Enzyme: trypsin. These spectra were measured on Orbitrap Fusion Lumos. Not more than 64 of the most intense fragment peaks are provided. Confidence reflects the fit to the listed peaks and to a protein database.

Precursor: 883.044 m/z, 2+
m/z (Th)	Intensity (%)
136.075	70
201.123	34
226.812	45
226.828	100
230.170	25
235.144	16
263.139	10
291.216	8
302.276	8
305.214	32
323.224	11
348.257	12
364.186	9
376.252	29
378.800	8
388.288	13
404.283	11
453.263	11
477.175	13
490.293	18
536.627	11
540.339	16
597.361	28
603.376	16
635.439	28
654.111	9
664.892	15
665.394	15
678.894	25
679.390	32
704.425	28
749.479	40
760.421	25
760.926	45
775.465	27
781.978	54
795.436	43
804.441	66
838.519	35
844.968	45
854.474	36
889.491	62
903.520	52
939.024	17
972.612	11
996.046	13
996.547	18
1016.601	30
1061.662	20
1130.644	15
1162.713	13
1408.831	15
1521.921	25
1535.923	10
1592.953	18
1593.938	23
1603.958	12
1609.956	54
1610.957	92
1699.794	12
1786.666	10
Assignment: (+304.21)-ANLTAQINK(+304.21)LA, secure
Modifications: a TMTpro tag on the N-terminus and a TMTpro tag on K9; Bond coverage: 10 of 10; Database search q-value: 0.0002; Observed mass: 1764.073 Da
Explained peaks:
* 781.978 = b9++
* 903.520 = b6+
* 749.479 = y4+
* 838.519 = b10++
* 305.214 = intact tag
* 1016.601 = b7+
* 376.252 = b1+
* 635.439 = y3+
* 704.425 = b4+
* 775.465 = b5+
* 1061.662 = y7+
* 490.293 = b2+
* 603.376 = b3+
* 1130.644 = b8+
* 1162.713 = y8+
* 348.257 = a1+